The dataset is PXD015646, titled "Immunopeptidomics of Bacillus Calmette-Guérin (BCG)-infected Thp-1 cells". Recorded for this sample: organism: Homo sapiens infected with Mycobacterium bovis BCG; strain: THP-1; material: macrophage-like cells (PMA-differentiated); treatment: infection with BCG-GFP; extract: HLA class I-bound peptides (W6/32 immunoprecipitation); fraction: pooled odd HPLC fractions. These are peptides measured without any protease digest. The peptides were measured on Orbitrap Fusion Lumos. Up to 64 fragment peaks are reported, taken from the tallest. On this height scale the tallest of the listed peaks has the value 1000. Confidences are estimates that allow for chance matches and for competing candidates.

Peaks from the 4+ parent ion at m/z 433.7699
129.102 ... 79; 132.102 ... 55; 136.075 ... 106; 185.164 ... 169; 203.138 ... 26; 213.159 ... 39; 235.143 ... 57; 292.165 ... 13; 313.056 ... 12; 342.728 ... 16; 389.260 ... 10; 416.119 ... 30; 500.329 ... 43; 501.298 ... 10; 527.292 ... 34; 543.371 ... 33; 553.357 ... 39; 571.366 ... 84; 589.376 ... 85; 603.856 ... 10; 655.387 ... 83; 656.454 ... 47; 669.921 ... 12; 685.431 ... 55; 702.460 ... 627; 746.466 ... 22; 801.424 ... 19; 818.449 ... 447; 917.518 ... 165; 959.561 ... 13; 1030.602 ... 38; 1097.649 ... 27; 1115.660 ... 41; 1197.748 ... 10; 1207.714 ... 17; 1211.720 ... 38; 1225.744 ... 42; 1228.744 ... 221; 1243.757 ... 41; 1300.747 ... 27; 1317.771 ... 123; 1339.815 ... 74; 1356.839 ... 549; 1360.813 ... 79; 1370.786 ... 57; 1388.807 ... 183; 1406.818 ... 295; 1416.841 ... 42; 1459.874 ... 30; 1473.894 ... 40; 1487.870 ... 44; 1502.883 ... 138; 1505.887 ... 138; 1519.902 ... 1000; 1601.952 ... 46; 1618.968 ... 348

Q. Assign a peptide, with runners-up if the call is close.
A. {"IVYKIRAADKRSKAL": "99%"}

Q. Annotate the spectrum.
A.
- y13, 1519.902
- y6, 702.460
- y12, 1356.839
- y14, 1618.968
- y11, 1228.744
- a2, 185.164
- y13-NH3, 1502.883
- imm Y, 136.075
- y12-NH3, 1339.815
- y1, 132.102
- y6-NH3, 685.431
- y14-NH3, 1601.952
- int. KRSK, 500.329
- y10, 1115.660
- b2, 213.159
- b9, 1030.602
- y11-NH3, 1211.720
- y10-H2O, 1097.649
- y2, 203.138
- y6-H2O 2+, 342.728
- y9, 959.561
- int. YK, 292.165
- y12-H2O 2+, 669.921

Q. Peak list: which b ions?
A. b2 and b9.

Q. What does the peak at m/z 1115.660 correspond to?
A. The ion y10 accounts for m/z 1115.660: the last 10 residues (RAADKRSKAL), charge 1+.

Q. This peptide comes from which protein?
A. ATP synthase F(0) complex subunit j, mitochondrial (ATP5MJ, P56378, Homo sapiens), residues 34 to 48.

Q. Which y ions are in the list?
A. y1, y2, y6, y9, y10, y11, y12, y13 and y14.